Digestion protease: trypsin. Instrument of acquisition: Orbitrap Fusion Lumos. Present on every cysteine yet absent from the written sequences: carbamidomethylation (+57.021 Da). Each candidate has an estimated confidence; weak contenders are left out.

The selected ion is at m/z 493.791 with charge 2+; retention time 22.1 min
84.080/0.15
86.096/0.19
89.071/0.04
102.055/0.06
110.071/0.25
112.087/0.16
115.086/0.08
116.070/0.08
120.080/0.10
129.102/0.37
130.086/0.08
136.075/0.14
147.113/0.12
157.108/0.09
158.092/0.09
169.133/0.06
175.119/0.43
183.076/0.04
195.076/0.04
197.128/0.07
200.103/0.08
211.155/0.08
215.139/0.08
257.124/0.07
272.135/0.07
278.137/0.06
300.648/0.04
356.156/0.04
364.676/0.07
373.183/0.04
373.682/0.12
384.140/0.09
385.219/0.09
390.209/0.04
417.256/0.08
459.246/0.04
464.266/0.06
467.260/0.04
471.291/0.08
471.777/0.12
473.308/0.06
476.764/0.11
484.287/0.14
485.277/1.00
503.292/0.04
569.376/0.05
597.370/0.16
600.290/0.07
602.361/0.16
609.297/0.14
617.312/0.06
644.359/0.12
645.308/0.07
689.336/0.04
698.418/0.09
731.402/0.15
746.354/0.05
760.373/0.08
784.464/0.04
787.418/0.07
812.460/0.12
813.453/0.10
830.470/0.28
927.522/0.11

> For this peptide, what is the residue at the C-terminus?
Arginine, R.

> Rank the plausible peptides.
RVEVLTNR
Posterior probability: 99%
Other candidates: n/a

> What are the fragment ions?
[(86.10, "L/I immonium"), (102.06, "E immonium"), (112.09, "R-NH3 immonium"), (157.11, "y1-H2O"), (158.09, "y1-NH3"), (175.12, "y1"), (197.13, "internal LT-H2O"), (215.14, "internal LT"), (272.14, "y2-NH3"), (373.18, "y3-NH3"), (385.22, "b3"), (390.21, "y3"), (467.26, "b4-NH3"), (484.29, "b4"), (485.28, "prec-NH3^2+"), (503.29, "y4"), (569.38, "a5"), (597.37, "b5"), (602.36, "y5"), (698.42, "b6"), (731.40, "y6"), (784.46, "a7"), (812.46, "b7"), (830.47, "y7")]

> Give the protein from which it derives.
Transcription termination protein NusB (PI172_1550, A0AAD1BJ31), residues 97 to 104; number of other genes with the same peptide: 1.

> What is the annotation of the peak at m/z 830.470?
The ion y7 gives the peak at m/z 830.470; it corresponds to the last 7 residues (VEVLTNR), charge 1+.

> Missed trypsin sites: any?
1 (after R1).